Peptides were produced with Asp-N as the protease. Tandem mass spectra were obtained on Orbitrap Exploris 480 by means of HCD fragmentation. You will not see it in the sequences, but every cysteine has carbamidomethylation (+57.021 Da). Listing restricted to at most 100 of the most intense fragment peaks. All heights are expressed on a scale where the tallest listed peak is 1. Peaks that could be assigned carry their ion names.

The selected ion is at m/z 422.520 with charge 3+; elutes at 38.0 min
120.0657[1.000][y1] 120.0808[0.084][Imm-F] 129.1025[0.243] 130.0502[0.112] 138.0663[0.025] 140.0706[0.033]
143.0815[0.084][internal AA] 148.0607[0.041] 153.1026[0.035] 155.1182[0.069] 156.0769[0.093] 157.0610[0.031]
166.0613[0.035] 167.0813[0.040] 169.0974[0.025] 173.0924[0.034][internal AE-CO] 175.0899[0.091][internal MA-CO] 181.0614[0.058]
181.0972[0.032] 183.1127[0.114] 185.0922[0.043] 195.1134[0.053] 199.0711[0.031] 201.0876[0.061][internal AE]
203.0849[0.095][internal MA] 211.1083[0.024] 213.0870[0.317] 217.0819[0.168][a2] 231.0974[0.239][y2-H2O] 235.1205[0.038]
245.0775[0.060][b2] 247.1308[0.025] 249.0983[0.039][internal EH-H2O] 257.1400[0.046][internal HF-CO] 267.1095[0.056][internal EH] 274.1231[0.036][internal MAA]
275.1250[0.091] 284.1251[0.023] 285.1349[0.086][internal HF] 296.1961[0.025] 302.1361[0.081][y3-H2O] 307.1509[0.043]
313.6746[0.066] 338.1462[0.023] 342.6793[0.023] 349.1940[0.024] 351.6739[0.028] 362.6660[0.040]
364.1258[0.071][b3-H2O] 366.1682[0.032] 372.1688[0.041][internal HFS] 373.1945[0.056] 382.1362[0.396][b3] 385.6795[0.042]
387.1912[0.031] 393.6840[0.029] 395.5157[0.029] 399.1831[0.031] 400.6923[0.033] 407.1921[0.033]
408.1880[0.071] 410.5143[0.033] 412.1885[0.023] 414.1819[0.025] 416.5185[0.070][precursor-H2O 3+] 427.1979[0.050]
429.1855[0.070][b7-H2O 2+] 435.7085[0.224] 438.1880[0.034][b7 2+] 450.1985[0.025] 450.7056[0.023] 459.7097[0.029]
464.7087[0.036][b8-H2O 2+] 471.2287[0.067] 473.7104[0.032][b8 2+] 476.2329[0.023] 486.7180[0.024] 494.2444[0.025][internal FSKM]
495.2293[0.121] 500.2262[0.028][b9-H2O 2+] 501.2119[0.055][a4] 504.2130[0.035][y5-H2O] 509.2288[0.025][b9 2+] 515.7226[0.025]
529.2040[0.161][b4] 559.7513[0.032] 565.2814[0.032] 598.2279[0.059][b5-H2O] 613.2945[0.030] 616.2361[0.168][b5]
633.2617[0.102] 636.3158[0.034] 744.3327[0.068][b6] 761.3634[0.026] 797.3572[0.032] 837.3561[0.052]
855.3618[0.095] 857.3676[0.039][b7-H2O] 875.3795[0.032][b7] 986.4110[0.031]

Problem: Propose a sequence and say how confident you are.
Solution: DEHFSKMAAET 0.99

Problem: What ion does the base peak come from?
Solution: The ion observed at m/z 120.0657 is y1. It represents the last residue (T), charge 1+.

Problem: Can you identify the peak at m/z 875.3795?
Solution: m/z: 875.3795 | Ion: b7 | Description: the first 7 residues (DEHFSKM), charge 1+

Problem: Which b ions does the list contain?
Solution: b2, b3, b4, b5, b6, b7, b8 and b9.

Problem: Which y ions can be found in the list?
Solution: y1.